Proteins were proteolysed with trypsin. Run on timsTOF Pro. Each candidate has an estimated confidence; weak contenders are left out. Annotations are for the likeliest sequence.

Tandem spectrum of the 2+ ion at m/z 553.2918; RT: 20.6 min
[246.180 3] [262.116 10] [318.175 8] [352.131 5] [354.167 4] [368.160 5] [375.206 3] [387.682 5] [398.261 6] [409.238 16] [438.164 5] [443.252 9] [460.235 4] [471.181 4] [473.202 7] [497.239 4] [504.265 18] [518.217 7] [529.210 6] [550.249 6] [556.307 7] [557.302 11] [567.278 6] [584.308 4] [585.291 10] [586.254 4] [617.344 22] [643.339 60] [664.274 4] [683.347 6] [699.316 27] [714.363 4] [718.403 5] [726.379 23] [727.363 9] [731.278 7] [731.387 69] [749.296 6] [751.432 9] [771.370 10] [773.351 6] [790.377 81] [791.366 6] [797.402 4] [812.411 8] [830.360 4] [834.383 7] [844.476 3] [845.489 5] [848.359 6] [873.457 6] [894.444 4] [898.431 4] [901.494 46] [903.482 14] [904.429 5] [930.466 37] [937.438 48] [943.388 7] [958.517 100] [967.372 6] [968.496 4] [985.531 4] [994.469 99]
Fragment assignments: 262.12 -> b3; 375.21 -> b4; 504.27 -> y4; 584.31 -> b6-H2O; 617.34 -> y5; 714.36 -> y6-NH3; 731.39 -> y6; 844.48 -> y7; 901.49 -> y8; 958.52 -> y9
Best candidate: FGGINLEDIK - high, 99%
Molecular formula: C50H80N12O16
Mass error: -11.3 ppm
Share of listed intensity explained: 30%
Bonds covered: 6 of 9
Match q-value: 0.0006
Neutral mass: 1104.569 Da
Cleavage: one end was not made by the enzyme